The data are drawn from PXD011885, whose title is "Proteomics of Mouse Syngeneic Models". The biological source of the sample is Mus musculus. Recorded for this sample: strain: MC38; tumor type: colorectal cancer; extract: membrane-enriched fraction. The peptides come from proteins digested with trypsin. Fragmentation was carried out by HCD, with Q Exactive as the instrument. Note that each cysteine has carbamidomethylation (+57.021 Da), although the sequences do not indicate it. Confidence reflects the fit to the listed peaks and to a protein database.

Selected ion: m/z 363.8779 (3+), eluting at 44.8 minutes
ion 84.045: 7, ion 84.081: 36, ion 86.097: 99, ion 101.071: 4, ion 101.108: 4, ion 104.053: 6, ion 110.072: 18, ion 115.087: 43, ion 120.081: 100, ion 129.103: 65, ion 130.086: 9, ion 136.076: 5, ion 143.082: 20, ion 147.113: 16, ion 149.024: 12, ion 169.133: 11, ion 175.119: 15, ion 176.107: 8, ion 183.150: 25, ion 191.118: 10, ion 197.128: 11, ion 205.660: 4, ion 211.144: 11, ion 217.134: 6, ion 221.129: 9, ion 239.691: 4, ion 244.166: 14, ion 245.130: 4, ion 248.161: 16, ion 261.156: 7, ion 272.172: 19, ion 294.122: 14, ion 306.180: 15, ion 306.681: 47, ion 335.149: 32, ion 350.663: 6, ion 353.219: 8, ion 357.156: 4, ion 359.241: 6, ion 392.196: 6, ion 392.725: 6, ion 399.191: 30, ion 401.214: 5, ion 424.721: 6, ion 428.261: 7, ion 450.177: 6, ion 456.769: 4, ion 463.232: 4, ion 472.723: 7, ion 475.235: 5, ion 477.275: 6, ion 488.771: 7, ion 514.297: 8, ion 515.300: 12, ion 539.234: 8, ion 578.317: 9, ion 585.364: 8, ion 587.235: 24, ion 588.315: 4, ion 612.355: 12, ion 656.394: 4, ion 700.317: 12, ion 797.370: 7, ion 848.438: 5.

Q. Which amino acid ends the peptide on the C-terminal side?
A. Lysine (K)

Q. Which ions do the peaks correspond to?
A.
84.081  K-NH3 immonium
86.097  L/I immonium
101.108  K immonium
104.053  M immonium
129.103  y_1-H2O
130.086  y_1-NH3
147.113  y_1
211.144  b_4-NH3^2
261.156  y_2
392.196  y_3
392.725  y_7-CH4SO^2
424.721  y_7^2
456.769  y_8-CH4SO^2
475.235  y_4-CH4SO
488.771  y_8^2
539.234  y_4
588.315  y_5-CH4SO
848.438  y_7

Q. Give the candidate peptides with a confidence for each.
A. IKPVLM[Oxidation]MNK
Reliability: 90%
Alternatives: IKPVLMM[Oxidation]NK 5%
Localization is not certain.
Likely also present: AAFPLHDCR [z=3] - b_2 143.082, y_1 175.119, y_2 335.149, y_3 450.177, y_4 587.235, y_5 700.317, y_6 797.370